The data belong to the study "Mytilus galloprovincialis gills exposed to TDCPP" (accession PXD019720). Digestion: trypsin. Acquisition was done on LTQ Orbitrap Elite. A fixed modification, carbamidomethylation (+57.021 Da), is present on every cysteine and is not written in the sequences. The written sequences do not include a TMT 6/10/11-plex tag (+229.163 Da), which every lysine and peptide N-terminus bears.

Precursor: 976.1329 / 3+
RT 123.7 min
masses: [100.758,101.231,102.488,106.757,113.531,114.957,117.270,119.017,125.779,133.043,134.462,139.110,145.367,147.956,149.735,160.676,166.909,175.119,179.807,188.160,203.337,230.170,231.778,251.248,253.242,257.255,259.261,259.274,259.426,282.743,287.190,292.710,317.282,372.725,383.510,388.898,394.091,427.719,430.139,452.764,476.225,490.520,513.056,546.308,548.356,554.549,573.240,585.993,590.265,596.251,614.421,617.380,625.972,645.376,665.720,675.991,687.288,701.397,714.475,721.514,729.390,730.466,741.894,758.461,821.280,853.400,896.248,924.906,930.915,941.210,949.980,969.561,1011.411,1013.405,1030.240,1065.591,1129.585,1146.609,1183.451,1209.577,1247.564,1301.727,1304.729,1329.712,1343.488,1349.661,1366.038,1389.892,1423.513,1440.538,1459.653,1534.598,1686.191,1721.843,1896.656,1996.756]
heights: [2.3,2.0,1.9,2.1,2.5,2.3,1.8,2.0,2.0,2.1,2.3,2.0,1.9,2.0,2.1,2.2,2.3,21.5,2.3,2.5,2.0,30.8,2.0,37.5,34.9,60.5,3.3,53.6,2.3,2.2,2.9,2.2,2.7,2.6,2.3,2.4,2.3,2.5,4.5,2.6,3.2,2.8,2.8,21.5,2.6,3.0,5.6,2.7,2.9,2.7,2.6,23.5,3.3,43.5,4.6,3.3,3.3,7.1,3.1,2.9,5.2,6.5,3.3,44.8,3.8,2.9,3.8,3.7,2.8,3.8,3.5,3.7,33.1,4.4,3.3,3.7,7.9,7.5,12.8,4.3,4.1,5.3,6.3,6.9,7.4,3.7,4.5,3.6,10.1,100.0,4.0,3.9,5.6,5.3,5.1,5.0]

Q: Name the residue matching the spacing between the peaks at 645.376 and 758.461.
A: The step is 113.085; leucine or isoleucine (L/I) has residue mass 113.084 and matches it.

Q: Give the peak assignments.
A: 175.12 [y1], 476.23 [y3], 590.27 [y4], 1011.41 [y7], 1183.45 [y9], 1343.49 [y10], 1440.54 [y11], 287.19 [b1], 546.31 [b4], 645.38 [b5], 758.46 [b6], 969.56 [b8], 1129.59 [b9], 573.24 [y4-NH3], 687.29 [y5-NH3], 1423.51 [y11-NH3], 949.98 [b14-NH3++], 617.38 [a5], 730.47 [a6], 430.14 [int(PCGD)], 729.39 [int(PNCK)], 133.04 [C(cam) immonium], 230.17 [intact tag]

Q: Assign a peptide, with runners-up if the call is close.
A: GTTGVLPNCKPCGDCFNNWDR, secure, 99%